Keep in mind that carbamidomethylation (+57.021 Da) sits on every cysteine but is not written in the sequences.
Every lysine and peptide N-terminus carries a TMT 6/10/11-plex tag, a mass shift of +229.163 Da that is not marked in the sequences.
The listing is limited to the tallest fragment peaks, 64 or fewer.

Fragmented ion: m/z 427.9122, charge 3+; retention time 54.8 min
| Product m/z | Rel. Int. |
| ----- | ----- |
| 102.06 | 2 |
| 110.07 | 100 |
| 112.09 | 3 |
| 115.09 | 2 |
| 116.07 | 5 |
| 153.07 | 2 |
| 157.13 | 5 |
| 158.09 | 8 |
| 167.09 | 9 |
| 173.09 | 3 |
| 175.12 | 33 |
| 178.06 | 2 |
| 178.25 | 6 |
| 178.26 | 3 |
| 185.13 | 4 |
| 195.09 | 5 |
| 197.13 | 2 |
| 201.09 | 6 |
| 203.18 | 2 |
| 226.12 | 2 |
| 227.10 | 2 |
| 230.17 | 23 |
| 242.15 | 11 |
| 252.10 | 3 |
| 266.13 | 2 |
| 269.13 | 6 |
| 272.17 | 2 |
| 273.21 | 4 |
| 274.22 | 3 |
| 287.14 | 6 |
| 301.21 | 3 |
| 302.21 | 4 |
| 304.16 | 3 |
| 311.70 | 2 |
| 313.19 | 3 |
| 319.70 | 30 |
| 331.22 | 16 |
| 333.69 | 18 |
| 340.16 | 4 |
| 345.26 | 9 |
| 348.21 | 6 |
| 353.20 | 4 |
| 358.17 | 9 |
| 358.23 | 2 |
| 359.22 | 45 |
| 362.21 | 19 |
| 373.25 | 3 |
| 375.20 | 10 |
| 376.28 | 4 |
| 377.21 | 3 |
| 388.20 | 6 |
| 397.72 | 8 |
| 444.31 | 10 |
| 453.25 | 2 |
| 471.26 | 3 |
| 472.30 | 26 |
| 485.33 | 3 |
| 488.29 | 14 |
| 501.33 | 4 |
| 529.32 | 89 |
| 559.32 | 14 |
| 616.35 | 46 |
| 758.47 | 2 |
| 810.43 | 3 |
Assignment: EIGHGALAER 99%
Molecular formula: C52[13C]4H93N16[15N]O17; Monoisotopic mass: 1280.7040 Da; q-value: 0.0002; From protein: Polyribonucleotide nucleotidyltransferase (pnp, B8FR00); Protein positions: 405-414; Neutral mass: 1280.715 Da; Residues the ladder does not order: none
Matched peaks: 175.12 (y1 +R), 304.16 (y2 +E), 375.20 (y3 +A), 488.29 (y4 +L), 559.32 (y5 +A), 616.35 (y6 +G), 377.21 (y7^2 +H), 810.43 (y8 +G), 359.22 (b1 +E), 472.30 (b2 +I), 529.32 (b3 +G), 333.69 (b4^2 +H), 362.21 (b5^2 +G), 397.72 (b6^2 +A), 158.09 (y1-NH3), 287.14 (y2-NH3), 358.17 (y3-NH3), 471.26 (y4-NH3), 453.25 (y9-H2O^2), 353.20 (b5-H2O^2), 331.22 (a1), 444.31 (a2), 501.33 (a3), 157.13 (int(AL-CO)), 167.09 (int(GH-CO)), 173.09 (int(AE-CO)), 185.13 (int(AL)), 195.09 (int(GH)), 201.09 (int(AE)), 242.15 (int(GAL)), 266.13 (int(HGA)), 313.19 (int(GALA)), 102.06 (immonium E), 110.07 (immonium H), 112.09 (immonium R-NH3), 230.17 (intact tag)

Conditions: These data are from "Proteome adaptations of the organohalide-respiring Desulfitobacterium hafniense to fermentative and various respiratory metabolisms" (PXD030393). Taxon: Desulfitobacterium hafniense DCB-2. Sample details: strain: DCB-2; material: cells; extract: OFF-Gel peptide fraction; fraction: 02. The protein sample was treated with trypsin for digestion. Spectra from Orbitrap Fusion Lumos, fragmentation method HCD.